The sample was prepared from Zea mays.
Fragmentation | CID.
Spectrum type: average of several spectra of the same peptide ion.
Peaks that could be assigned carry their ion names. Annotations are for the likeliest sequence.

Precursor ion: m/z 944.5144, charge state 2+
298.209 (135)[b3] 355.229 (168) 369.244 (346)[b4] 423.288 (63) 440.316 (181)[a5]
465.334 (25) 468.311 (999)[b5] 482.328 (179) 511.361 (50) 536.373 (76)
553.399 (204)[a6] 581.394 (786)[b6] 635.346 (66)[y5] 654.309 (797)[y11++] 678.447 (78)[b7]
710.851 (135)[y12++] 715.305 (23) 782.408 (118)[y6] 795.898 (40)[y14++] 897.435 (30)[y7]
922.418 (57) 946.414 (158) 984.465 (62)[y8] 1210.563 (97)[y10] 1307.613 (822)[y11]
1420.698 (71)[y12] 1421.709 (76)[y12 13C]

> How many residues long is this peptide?
Residues: 17.

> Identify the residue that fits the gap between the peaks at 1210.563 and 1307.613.
The peaks are 97.050 apart, matching proline (P) with residue mass 97.053.

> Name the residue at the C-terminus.
That is arginine (R).

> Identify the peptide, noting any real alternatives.
ALLAVLPPESDFPYTVR (99%)

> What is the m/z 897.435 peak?
m/z 897.435, ion y7, the last 7 residues (DFPYTVR), charge 1+.

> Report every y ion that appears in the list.
y5, y6, y7, y8, y10, y11, y12 and y14.